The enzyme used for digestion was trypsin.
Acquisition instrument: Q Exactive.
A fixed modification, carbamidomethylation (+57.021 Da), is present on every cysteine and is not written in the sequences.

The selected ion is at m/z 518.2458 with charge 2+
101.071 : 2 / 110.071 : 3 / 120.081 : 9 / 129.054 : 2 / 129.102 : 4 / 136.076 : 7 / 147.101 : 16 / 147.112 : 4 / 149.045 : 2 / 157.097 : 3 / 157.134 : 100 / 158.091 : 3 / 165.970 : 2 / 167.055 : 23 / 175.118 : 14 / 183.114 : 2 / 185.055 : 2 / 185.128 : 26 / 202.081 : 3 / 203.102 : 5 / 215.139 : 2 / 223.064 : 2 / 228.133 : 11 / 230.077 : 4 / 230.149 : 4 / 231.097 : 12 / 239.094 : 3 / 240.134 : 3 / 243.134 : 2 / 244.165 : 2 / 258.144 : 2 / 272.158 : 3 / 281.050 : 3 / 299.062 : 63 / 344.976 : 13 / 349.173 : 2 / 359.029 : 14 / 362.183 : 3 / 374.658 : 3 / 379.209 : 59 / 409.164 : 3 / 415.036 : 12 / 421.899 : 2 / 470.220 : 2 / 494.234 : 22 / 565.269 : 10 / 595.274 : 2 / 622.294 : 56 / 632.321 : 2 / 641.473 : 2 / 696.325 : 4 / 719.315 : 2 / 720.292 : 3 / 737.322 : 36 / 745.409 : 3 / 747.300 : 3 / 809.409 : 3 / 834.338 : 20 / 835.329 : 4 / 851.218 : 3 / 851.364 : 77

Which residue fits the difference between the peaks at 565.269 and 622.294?
Gap: 57.025 | Match: glycine (G) | Residue mass: 57.021

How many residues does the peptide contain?
10 amino acid residues.

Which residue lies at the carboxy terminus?
Arginine, symbol R.

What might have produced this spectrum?
ALNDGADGFR - 0.99

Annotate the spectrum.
{"y1": 175.118, "y3": 379.209, "y4": 494.234, "y5": 565.269, "y6": 622.294, "y7": 737.322, "y8": 851.364, "b2": 185.128, "y1-NH3": 158.091, "y3-NH3": 362.183, "y7-H2O": 719.315, "y7-NH3": 720.292, "y8-NH3": 834.338, "a2": 157.134, "int(ND-CO)": 202.081, "int(LN)": 228.133, "int(ND)": 230.077, "immonium F": 120.081}

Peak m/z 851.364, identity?
That's y8 at m/z 851.364, in other words the last 8 residues (NDGADGFR), charge 1+.

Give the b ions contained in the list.
b2.

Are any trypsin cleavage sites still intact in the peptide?
Zero missed sites.